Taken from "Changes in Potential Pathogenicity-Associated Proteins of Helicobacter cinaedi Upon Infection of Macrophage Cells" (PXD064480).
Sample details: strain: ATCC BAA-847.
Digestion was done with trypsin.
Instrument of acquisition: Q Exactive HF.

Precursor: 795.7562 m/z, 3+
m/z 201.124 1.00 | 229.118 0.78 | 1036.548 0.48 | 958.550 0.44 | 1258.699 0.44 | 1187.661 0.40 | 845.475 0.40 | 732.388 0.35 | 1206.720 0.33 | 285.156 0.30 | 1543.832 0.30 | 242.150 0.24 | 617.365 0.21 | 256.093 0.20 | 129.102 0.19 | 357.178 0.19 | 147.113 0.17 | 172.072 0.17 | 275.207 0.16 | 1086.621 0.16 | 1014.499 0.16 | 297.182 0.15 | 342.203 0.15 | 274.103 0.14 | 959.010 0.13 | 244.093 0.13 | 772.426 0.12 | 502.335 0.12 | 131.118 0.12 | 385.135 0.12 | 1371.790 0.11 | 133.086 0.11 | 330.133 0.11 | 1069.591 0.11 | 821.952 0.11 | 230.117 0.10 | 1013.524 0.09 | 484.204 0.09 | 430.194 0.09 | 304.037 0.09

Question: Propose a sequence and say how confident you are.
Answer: N(+0.98)LLQDSAVGDIATQLIDDNIKK [98%]

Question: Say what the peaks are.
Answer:
201.124  a2
229.118  b2
958.550  y8
1258.699  y11
1187.661  y10
845.475  y7
732.388  y6
1543.832  y14
242.150  LQ internal
617.365  y5
256.093  DSA-H2O internal
129.102  y1-H2O
357.178  LQD internal
147.113  y1
275.207  y2
1086.621  y9
342.203  b3
274.103  DSA internal
244.093  QD internal
772.426  y14 2+
502.335  y4
1371.790  y12
1069.591  y9-NH3
821.952  y15 2+
1013.524  y19-H2O 2+

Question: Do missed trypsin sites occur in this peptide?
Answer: Missed after K21; count 1.

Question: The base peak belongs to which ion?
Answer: The peak at m/z 201.124 belongs to a2, i.e. the first 2 residues (NL), charge 1+, minus CO.